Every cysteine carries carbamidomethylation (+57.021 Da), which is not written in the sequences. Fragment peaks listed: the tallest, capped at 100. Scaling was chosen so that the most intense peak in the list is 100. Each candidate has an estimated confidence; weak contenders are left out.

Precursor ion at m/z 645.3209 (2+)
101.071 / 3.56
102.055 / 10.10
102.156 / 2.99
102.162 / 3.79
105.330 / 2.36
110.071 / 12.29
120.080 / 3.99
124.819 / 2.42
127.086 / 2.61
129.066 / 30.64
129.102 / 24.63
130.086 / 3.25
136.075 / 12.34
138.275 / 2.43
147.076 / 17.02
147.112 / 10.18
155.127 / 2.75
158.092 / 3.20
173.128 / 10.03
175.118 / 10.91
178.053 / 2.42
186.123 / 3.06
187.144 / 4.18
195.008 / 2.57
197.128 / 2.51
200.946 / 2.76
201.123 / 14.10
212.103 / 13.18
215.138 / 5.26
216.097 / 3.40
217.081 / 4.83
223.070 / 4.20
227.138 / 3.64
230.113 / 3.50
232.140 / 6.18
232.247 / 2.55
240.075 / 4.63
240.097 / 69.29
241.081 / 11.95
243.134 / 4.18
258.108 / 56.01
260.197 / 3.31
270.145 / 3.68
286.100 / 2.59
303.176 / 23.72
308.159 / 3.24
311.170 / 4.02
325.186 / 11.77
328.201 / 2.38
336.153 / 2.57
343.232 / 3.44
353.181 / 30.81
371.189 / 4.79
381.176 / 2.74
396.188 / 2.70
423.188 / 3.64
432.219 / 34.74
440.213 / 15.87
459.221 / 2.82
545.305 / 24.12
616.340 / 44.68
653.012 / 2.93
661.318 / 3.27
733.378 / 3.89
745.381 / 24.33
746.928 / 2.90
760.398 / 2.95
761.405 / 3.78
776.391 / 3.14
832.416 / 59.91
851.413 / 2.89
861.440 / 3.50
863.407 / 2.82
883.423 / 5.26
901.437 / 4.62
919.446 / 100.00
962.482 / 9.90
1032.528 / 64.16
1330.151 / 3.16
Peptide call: EQLSSEAIEAGR
Certainty: confident
Formula: C52H88N16O22
Theoretical neutral mass: 1288.6259 Da
Share of listed intensity explained: 73%
Taxon: Dictyostelium discoideum
Observed mass: 1288.627 Da
Residues whose order the peaks leave open: E1-Q2
Marked peaks: Imm-Q at 101.071, a1 at 102.055, int. AG at 129.066, y1-NH3 at 158.092, int. LS-CO at 173.128, y1 at 175.118, int. LS at 201.123, int. IE-CO at 215.138, int. SE at 217.081, a2 at 230.113, y2 at 232.140, b2-H2O at 240.097, b2-NH3 at 241.081, int. IE at 243.134, b2 at 258.108, y3 at 303.176, b3-H2O at 353.181, b3 at 371.189, y4 at 432.219, b4-H2O at 440.213, y5 at 545.305, y6 at 616.340, y7 at 745.381, y8 at 832.416, y9-H2O at 901.437, y9 at 919.446, y10 at 1032.528

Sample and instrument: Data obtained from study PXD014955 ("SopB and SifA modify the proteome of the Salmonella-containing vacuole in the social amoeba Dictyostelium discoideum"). Organisms in this study: Dictyostelium discoideum and Salmonella enterica subsp. enterica serovar Typhimurium str. 14028S. Recorded for this sample: fraction: gel slice 2. Digested with trypsin. Spectra were acquired by HCD fragmentation; the instrument was Q Exactive.